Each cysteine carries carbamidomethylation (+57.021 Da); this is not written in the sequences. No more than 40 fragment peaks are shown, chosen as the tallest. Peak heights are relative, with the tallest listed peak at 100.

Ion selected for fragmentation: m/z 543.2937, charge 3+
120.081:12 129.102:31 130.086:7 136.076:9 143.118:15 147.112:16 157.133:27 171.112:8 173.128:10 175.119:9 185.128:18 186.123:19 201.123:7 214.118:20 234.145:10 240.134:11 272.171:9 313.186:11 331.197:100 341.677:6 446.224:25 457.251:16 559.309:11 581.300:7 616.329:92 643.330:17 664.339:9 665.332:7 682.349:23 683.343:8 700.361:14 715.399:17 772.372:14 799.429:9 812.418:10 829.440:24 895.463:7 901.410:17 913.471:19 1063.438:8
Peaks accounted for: 331.197 y3+ | 616.329 y6+ | 129.102 y1-H2O+ | 446.224 y4+ | 829.440 y8+ | 682.349 b7-H2O+ | 214.118 VN internal | 913.471 b9+ | 186.123 VN-CO internal | 715.399 y7+ | 147.112 y1+ | 143.118 GI-CO internal | 700.361 b7+ | 240.134 b2-H2O+ | 313.186 y3-H2O+ | 559.309 y5+ | 173.128 TV-CO internal | 234.145 y2+ | 812.418 y8-NH3+ | 799.429 b8+ | 171.112 GI internal | 201.123 TV internal | 581.300 b6-H2O+ | 895.463 b9-H2O+ | 130.086 y1-NH3+ | 341.677 b7-H2O++
Best candidate: EKVNGATVNVGIDPSK (0.99)
Calculated mass: 1626.8577 Da
Precursor error: +1.0 ppm
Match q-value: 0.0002
Taxon: Marchantia polymorpha
Stretches of unproven order: E1-T7

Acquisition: Source species: Marchantia polymorpha. Experimental condition: run type: fraction series; material: thallus with rhizoids; pooled conditions: Tak-1, Tak-2, Mpfer-1, Mpmri-1; extract: strong cation exchange fractionation; fraction: SCX fraction 6. Protein digestion was performed with trypsin. Fragmentation: HCD; instrument: Q Exactive Plus.